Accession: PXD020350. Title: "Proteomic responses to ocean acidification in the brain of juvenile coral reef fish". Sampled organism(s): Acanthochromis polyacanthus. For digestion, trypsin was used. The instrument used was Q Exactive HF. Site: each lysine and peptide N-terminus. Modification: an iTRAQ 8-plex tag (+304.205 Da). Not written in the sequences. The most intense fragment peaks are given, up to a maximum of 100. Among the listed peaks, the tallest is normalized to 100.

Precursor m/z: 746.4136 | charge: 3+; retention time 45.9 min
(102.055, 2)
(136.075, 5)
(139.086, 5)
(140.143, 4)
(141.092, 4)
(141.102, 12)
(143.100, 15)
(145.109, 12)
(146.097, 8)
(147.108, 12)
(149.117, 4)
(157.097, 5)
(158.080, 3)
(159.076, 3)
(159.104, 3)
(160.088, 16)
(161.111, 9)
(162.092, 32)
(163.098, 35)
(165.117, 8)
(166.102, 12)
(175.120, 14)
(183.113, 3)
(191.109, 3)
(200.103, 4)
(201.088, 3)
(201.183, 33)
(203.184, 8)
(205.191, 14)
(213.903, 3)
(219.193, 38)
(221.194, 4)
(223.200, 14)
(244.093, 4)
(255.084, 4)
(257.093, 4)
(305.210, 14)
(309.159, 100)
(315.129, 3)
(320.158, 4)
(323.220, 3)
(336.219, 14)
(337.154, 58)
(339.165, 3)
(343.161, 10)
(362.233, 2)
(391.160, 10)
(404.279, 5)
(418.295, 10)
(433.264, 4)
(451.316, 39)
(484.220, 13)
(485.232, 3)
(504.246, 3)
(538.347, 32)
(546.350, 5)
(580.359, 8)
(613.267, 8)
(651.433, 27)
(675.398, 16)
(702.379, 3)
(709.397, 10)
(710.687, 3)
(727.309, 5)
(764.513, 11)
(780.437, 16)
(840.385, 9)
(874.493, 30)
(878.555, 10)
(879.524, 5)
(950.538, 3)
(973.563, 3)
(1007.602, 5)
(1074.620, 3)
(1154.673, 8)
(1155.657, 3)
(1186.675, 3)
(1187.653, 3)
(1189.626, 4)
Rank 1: GAIEAQVGADAAVAEEK - 99%
Chemical formula: C82[13C]14H161N25[15N]2O33; Calculated monoisotopic mass: 2236.2160 Da; Explained intensity: 18%; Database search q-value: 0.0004; Residues whose order the peaks leave open: A5-Q6, G8-A11
Peak annotations: imm. E 102.055; intact tag 305.210; b1 362.233; b2 433.264; y1 451.316; b3 546.350; y2 580.359; b4 675.398; y3 709.397; y4 780.437; b6 874.493; y5 879.524; y6 950.538; b7 973.563; y9-H2O 1189.626